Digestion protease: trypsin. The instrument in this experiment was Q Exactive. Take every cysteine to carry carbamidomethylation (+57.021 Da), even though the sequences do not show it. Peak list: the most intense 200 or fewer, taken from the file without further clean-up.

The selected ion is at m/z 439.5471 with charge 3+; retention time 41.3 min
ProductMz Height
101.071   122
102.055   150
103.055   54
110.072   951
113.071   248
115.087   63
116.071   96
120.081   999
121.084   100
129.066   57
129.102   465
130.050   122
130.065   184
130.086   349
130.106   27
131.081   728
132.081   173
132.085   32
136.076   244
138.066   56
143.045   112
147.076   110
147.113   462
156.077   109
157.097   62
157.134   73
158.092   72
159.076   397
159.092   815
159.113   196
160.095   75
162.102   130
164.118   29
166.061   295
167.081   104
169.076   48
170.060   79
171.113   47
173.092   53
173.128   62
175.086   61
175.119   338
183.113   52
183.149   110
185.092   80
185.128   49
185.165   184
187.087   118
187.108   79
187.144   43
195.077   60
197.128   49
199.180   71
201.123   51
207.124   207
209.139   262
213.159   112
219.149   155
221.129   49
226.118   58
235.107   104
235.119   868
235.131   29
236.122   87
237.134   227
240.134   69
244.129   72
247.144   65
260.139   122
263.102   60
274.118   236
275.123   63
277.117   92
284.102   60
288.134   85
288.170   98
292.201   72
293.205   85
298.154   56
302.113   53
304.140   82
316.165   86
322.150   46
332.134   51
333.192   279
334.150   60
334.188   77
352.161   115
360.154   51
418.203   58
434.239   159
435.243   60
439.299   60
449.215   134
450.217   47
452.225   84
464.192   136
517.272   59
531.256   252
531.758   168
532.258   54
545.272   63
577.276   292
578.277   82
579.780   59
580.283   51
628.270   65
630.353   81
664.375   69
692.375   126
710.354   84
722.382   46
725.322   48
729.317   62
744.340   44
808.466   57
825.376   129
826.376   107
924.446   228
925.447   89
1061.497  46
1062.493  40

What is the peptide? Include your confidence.
ASPHVDFETWK (secure, 99%)

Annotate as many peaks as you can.
120.081 [immonium F]; 110.072 [immonium H]; 159.092 [immonium W]; 131.081 [a2]; 129.102 [y1-H2O]; 147.113 [y1]; 159.076 [b2]; 130.086 [y1-NH3]; 333.192 [y2]; 531.256 [y8++]; 924.446 [y7]; 531.758 [y8++ iso1]; 434.239 [y3]; 102.055 [immonium E]; 449.215 [PHVD internal]; 825.376 [y6]; 352.161 [HVD internal]; 826.376 [y6 iso1]; 121.084 [immonium F iso1]; 925.447 [y7 iso1]; 316.165 [y2-NH3]; 710.354 [y5]; 304.140 [SPH-H2O internal]; 334.188 [PHV internal]; 160.095 [immonium W iso1]; 545.272 [y4-H2O]; 435.243 [y3 iso1]; 579.780 [y9++]; 532.258 [y8++ iso2]; 580.283 [y9++ iso1]; 725.322 [PHVDFE internal]; 450.217 [PHVD internal iso1]; 322.150 [SPH internal]; 1061.497 [y8]; 1062.493 [y8 iso1]; 132.085 [a2 iso1]